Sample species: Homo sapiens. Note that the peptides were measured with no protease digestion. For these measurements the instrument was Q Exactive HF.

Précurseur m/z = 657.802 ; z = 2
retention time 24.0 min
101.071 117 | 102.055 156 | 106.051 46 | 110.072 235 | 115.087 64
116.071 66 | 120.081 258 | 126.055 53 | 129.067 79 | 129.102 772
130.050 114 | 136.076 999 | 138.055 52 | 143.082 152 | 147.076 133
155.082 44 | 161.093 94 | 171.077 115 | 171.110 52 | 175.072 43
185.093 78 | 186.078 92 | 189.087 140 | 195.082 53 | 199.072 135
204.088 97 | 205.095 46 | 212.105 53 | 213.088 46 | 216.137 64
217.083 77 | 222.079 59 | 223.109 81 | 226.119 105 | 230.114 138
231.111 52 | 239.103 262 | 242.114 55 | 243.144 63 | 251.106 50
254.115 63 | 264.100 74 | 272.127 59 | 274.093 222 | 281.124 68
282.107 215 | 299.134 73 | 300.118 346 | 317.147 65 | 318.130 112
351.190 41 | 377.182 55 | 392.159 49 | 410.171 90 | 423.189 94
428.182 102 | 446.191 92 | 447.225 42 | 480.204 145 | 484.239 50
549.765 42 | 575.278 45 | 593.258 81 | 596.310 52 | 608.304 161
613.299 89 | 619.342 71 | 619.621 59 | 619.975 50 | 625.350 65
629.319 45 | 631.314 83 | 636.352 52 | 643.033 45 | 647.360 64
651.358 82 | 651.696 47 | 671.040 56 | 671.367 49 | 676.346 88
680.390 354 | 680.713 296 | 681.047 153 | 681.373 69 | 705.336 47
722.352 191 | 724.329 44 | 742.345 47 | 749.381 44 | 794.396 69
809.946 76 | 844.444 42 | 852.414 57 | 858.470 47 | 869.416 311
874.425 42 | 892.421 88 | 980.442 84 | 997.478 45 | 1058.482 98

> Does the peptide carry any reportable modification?
Yes. To report: acetylation on the N-terminus.

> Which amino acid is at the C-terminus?
G, glycine.

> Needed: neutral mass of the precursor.
The m/z less the proton mass (1.00728), all multiplied by 2, is 1313.589 Da.

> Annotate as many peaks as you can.
136.076 imm. Y; 300.118 b3-H2O; 869.416 y8; 239.103 y2; 120.081 imm. F; 722.352 y7; 608.304 y6; 102.055 a1; 480.204 y5; 189.087 a2; 199.072 b2-H2O; 101.071 imm. Q; 130.050 b1; 318.130 b3; 428.182 b4-H2O; 1058.482 b10-H2O; 423.189 y4; 446.191 b4; 892.421 b8; 980.442 y9-NH3; 593.258 b5; 217.083 b2; 299.134 STQ-H2O internal; 317.147 STQ internal; 377.182 TQF internal; 242.114 GPS internal; 997.478 y9; 549.765 y10²⁺

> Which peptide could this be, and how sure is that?
[+42.0106]-SSTQFNKGPSYG
P(correct): 99%